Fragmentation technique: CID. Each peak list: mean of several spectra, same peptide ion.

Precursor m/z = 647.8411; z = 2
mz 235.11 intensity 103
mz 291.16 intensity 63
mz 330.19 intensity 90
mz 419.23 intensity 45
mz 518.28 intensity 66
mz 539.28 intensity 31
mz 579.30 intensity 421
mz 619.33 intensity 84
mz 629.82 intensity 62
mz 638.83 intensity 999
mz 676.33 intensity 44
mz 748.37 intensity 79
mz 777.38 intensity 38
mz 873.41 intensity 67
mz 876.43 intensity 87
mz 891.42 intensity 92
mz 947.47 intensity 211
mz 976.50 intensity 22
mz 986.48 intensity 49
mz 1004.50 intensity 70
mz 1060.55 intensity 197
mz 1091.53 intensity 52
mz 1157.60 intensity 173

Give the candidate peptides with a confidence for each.
HPLAQETGGLSGK
ID confidence: firm

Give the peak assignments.
235.11 [b2]; 291.16 [y3]; 330.19 [b3-18]; 419.23 [b4]; 518.28 [y6]; 539.28 [internal PLAQE]; 579.30 [y12^2+]; 619.33 [y7]; 638.83 [precursor-18^2+]; 676.33 [b6]; 748.37 [y8]; 777.38 [b7]; 873.41 [b9-18]; 876.43 [y9]; 891.42 [b9]; 947.47 [y10]; 976.50 [a10]; 986.48 [b10-18]; 1004.50 [b10]; 1060.55 [y11]; 1091.53 [b11]; 1157.60 [y12]

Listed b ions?
b2, b4, b6, b7, b9, b10 and b11.

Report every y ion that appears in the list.
y3, y6, y7, y8, y9, y10, y11 and y12.

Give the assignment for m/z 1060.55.
m/z 1060.55 is identified as y11, representing the last 11 residues (LAQETGGLSGK), charge 1+.